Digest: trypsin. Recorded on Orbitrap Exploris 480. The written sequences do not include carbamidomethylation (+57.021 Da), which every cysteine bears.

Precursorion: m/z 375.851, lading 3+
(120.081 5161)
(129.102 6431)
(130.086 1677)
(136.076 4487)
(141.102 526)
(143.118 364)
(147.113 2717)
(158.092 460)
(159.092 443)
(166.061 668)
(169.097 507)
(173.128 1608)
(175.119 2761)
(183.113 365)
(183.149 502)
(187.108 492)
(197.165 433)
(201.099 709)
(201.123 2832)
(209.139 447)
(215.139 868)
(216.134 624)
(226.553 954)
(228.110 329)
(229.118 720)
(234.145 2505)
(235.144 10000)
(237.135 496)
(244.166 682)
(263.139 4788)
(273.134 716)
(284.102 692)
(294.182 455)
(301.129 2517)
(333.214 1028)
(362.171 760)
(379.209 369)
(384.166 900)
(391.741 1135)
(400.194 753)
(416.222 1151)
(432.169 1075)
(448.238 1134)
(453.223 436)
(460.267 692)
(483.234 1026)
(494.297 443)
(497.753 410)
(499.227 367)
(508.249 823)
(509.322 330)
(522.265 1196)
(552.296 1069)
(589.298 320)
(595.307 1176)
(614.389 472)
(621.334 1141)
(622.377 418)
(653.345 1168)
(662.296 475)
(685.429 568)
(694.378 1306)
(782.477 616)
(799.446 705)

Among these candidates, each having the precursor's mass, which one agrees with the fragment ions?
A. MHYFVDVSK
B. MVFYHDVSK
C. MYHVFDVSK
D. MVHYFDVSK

C.

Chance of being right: 0.99
Explained peaks:
120.08 → Imm-F
129.10 → y_1-H2O
130.09 → y_1-NH3
136.08 → Imm-Y
147.11 → y_1
216.13 → y_2-H2O
234.15 → y_2
333.21 → y_3
362.17 → VFD internal
416.22 → y_7 2+
432.17 → b_3
448.24 → y_4
497.75 → y_8 2+
499.23 → HVFD internal
595.31 → y_5
694.38 → y_6